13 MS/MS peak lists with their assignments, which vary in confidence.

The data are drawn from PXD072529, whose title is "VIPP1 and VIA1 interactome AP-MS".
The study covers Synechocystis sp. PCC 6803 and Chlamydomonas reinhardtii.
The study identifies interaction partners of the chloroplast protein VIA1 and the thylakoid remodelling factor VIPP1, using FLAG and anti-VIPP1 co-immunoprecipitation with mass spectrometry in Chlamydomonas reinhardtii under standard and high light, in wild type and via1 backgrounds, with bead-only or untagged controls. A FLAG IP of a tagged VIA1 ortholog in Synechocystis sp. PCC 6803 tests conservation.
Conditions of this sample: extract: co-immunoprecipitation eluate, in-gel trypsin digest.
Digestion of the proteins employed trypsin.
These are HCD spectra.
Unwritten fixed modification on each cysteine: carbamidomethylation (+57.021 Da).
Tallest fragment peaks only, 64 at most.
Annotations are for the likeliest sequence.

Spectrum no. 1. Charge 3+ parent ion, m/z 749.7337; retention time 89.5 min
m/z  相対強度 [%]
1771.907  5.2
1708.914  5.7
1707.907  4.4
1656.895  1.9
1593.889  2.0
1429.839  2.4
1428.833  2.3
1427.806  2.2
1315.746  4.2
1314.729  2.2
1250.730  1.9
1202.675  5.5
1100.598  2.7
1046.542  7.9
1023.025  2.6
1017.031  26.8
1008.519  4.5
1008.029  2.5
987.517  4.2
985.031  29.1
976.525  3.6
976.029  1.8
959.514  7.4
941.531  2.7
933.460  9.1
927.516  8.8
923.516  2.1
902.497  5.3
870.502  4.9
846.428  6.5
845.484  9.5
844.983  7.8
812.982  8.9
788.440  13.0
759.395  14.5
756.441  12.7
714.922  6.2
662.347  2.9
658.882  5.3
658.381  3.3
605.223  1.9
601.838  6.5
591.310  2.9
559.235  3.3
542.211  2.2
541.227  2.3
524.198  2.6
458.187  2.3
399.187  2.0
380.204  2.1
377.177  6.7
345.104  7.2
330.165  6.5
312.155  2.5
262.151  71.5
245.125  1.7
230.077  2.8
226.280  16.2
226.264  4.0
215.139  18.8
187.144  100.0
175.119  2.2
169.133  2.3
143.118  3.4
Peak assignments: 845.48 (y15++ iso1) | 844.98 (y15++) | 601.84 (y11++) | 714.92 (y13++) | 1202.68 (y11) | 658.88 (y12++ iso1) | 1315.75 (y12) | 658.38 (y12++) | 1429.84 (y13 iso1) | 1428.83 (y13) | 1314.73 (b12)
Best candidate: TAVESAQ(+0.98)MLLRIDDIVSGLSK (confidence 35%) / TAVESAQMLLRIDDIVSGLSK as its M+1 isotope (confidence 15%) / something else (confidence 50%)

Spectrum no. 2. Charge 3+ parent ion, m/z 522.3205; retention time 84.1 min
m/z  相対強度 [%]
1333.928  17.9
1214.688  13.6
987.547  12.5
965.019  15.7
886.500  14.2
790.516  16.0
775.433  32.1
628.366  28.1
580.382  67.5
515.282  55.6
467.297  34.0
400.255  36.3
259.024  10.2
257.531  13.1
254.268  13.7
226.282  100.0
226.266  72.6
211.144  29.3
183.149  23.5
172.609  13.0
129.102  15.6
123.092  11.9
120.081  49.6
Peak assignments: 580.38 (b6) | 515.28 (y5) | 120.08 (b3-H2O++) | 400.26 (y4) | 467.30 (b5) | 775.43 (y7) | 211.14 (int PI) | 628.37 (y6) | 183.15 (int PI-CO) | 790.52 (b8) | 129.10 (y1-H2O)
Best candidate: AGKPILPLFIN(+0.98)GPVK (confidence 90%)
Chemical formula: C76H125N17O18

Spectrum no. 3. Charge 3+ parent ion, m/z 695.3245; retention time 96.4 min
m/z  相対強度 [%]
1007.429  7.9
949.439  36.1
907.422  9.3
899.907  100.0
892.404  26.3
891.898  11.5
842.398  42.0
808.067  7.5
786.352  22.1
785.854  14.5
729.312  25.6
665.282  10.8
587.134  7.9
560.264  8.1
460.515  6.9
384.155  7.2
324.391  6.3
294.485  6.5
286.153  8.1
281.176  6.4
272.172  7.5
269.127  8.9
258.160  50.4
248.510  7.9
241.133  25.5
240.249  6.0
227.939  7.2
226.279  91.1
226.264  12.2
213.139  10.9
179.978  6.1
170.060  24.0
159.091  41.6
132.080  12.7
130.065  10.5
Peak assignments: 899.91 (y16++) | 258.16 (a2) | 842.40 (y15++) | 159.09 (imm W) | 949.44 (y17++) | 892.40 (y8) | 729.31 (y13++) | 786.35 (y14++ iso1) | 785.85 (y14++) | 665.28 (y12++) | 286.15 (b2) | 560.26 (y4) | 272.17 (y2)
Best candidate: WVDLIQATQDGAGFCQPR plus a sodium ion in place of a proton (+21.982 Da), site not determined (confidence 90%)

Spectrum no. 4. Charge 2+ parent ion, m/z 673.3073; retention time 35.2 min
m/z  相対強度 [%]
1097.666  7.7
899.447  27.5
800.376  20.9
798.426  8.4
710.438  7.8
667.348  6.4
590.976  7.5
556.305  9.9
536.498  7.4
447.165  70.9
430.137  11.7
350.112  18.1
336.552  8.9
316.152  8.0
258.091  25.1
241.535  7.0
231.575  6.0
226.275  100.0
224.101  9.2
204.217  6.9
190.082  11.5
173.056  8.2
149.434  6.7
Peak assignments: 447.17 (y4) | 899.45 (b8) | 258.09 (int PC) | 800.38 (b7) | 350.11 (y3) | 430.14 (y4-NH3) | 190.08 (y2) | 556.31 (b5) | 173.06 (y2-NH3)
Best candidate: KQEAVEDVPCGN (confidence 90%)
Chemical formula: C54H88N16O22S | Specificity: one end was not made by the enzyme

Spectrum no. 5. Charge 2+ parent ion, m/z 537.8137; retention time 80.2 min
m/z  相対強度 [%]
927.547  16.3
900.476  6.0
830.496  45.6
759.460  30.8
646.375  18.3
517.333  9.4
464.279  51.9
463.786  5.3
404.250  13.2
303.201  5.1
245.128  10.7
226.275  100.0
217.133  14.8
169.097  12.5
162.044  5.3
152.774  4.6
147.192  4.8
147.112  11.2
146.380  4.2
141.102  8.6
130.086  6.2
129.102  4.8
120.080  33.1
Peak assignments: 464.28 (y9++) | 830.50 (y8) | 120.08 (imm F) | 759.46 (y7) | 646.38 (y6) | 927.55 (y9) | 217.13 (a2) | 404.25 (y4) | 169.10 (int PA) | 147.11 (y1) | 245.13 (b2) | 517.33 (y5) | 141.10 (int PA-CO) | 130.09 (y1-NH3) | 303.20 (y3) | 129.10 (y1-H2O)
Best candidate: FPALQ(+0.98)LTGVK (confidence 99%)
Chemical formula: C51H83N11O14

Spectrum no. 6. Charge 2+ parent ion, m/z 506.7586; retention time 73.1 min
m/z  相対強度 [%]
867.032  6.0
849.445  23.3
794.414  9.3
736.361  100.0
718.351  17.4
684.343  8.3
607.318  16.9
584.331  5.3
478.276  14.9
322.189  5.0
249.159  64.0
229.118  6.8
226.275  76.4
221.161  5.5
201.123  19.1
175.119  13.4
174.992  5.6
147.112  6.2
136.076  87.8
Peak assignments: 736.36 (y5) | 136.08 (imm Y) | 249.16 (a2) | 849.45 (y6) | 718.35 (y5-H2O) | 607.32 (y4) | 478.28 (y3) | 175.12 (y1)
Best candidate: YIEELW(+3.99)R (confidence 85%) / something else (confidence 15%)
Chemical formula: C47H69N11O14

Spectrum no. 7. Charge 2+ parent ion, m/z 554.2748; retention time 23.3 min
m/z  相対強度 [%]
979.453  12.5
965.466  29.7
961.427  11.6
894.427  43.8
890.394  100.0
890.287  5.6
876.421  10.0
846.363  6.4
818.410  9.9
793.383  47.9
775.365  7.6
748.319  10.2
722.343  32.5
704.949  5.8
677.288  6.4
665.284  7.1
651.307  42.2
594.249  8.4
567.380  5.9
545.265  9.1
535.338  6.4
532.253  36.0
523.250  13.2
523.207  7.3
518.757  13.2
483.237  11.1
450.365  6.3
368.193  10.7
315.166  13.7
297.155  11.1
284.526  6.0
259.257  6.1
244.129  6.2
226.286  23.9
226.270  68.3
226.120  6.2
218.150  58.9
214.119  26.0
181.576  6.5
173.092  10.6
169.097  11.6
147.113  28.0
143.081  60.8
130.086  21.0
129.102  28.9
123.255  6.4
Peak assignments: 890.39 (b11) | 143.08 (b2) | 218.15 (y2) | 793.38 (y9) | 894.43 (y10) | 651.31 (y7) | 722.34 (y8) | 965.47 (y11) | 129.10 (y1-H2O) | 147.11 (y1) | 214.12 (b3) | 130.09 (y1-NH3) | 315.17 (b4) | 518.76 (y12++) | 961.43 (b12) | 169.10 (int AP) | 297.16 (b4-H2O) | 483.24 (y11++) | 368.19 (b5-H2O) | 173.09 (int AT) | 876.42 (y10-H2O) | 545.27 (parent-H2O++) | 775.37 (y9-H2O) | 226.12 (int APG) | 244.13 (int AAT)
Best candidate: AAATAAPGAADAK, carrying a sodium ion in place of a proton (+21.982 Da) at an undetermined site (confidence 90%)

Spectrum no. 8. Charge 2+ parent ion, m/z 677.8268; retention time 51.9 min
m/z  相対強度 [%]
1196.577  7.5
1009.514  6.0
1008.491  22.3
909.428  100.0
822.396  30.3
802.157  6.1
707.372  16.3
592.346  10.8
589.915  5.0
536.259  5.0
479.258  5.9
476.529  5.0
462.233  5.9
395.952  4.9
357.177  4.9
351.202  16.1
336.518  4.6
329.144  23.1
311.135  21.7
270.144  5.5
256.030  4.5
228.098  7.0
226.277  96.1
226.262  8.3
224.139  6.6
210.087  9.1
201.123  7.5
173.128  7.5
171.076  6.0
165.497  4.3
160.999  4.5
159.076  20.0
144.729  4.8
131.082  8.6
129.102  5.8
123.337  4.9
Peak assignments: 909.43 (y8) | 822.40 (y7) | 329.14 (b4-H2O) | 1008.49 (y9) | 159.08 (b2) | 707.37 (y6) | 351.20 (y3) | 592.35 (y5) | 131.08 (a2) | 1196.58 (y11) | 173.13 (int TV-CO) | 201.12 (int TV) | 228.10 (b3-H2O) | 462.23 (y4-NH3) | 479.26 (y4) | 129.10 (y1-H2O) | 357.18 (int DIQ)
Best candidate: ASSTVSN(+0.98)DIQGFK (confidence 99%)
Chemical formula: C57H91N15O23

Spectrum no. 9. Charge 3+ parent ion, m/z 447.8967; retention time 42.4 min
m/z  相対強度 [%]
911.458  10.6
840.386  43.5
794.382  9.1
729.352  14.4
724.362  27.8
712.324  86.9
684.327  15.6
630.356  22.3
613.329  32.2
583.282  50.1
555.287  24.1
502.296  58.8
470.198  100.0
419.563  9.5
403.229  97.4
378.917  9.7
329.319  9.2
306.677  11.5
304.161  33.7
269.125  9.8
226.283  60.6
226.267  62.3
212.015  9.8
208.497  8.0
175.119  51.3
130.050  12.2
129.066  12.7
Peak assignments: 470.20 (b4-H2O) | 403.23 (y3) | 712.32 (b6) | 502.30 (y4) | 175.12 (y1) | 583.28 (b5-H2O) | 840.39 (b7) | 304.16 (y2) | 613.33 (y5-NH3) | 724.36 (y6-NH3) | 630.36 (y5) | 684.33 (a6) | 306.68 (y5-H2O++)
Best candidate: ESDRLE(-18.01)QVVER (confidence 60%) / ES(-18.01)DRLEQVVER (confidence 10%) / ESD(-18.01)RLEQVVER (confidence 10%) / E(-18.01)SDRLEQVVER (confidence 5%)

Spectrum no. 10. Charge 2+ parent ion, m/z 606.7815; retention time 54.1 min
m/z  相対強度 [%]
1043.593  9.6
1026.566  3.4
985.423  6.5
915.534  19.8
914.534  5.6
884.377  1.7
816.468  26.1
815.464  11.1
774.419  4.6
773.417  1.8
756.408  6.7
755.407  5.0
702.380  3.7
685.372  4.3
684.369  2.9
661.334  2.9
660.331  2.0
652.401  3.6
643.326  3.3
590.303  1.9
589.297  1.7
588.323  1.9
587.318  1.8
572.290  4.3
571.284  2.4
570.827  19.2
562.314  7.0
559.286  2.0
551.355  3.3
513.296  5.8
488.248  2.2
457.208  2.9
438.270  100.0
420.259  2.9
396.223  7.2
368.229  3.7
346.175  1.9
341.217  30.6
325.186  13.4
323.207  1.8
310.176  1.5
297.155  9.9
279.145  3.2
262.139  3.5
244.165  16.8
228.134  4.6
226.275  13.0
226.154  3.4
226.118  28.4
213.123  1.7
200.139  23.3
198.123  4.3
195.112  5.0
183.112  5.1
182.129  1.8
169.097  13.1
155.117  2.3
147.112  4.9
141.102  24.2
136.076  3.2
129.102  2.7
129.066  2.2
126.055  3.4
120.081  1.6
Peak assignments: 200.14 (a2) | 985.42 (y7) | 147.11 (y1) | 228.13 (b2) | 262.14 (y2) | 129.10 (y1-H2O) | 884.38 (y6) | 120.08 (imm F)
Best candidate: NITFQEW(+31.99)DK (confidence 35%) / something else (confidence 65%)

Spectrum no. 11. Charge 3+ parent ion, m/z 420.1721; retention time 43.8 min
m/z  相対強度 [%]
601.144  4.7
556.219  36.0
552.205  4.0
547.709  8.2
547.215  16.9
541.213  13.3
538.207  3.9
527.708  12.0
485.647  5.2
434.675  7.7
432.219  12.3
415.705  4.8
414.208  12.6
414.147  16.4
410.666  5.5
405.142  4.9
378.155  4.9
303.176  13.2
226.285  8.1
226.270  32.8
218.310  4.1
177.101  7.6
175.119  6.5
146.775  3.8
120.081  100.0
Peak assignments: 120.08 (imm F) | 556.22 (y11++) | 547.22 (y11-H2O++) | 303.18 (y3) | 414.21 (y4-H2O) | 432.22 (y4) | 527.71 (y10++) | 547.71 (y11-NH3++) | 434.68 (y8++) | 177.10 (a2) | 175.12 (y1)
Best candidate: FGGEPSVDEAGR, carrying a calcium ion in place of two protons (+37.947 Da) at an undetermined site (confidence 90%)

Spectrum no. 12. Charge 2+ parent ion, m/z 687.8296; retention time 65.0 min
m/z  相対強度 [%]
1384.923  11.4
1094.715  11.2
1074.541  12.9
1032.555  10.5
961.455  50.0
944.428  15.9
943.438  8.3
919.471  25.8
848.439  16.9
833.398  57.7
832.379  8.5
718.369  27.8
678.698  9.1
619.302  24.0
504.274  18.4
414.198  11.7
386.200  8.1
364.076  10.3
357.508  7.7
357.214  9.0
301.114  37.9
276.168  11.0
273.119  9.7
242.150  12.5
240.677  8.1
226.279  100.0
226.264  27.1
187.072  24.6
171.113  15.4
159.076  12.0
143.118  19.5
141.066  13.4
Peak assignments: 833.40 (y7) | 961.46 (y8) | 301.11 (b3) | 718.37 (y6) | 187.07 (b2) | 619.30 (y5) | 504.27 (y4) | 944.43 (y8-NH3) | 1074.54 (y9) | 242.15 (int LQ) | 159.08 (a2) | 414.20 (b4) | 276.17 (y2) | 273.12 (a3) | 943.44 (y8-H2O) | 386.20 (a4)
Best candidate: N(+0.98)ANLQDVDVETR (confidence 98%)
Chemical formula: C55H91N17O24

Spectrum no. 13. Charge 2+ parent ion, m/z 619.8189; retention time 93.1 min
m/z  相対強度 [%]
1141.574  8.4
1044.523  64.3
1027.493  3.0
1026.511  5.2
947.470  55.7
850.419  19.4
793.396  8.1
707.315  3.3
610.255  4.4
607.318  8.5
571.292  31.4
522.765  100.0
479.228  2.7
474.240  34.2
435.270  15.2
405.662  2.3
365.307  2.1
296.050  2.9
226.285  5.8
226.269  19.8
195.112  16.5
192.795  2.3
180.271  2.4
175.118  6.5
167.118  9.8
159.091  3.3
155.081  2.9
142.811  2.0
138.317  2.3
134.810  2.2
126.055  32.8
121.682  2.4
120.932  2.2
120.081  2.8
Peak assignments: 522.77 (y9++) | 1044.52 (y9) | 947.47 (y8) | 474.24 (y8++) | 571.29 (y10++) | 850.42 (y7) | 195.11 (b2) | 435.27 (y3) | 167.12 (a2) | 607.32 (y5) | 1141.57 (y10) | 793.40 (y6) | 175.12 (y1) | 1026.51 (y9-H2O) | 159.09 (imm W) | 1027.49 (y9-NH3) | 155.08 (int PG) | 120.08 (imm F)
Best candidate: PPPPGWGDFLR (confidence 99%)
Chemical formula: C60H83N15O14 | Specificity: one end was not made by the enzyme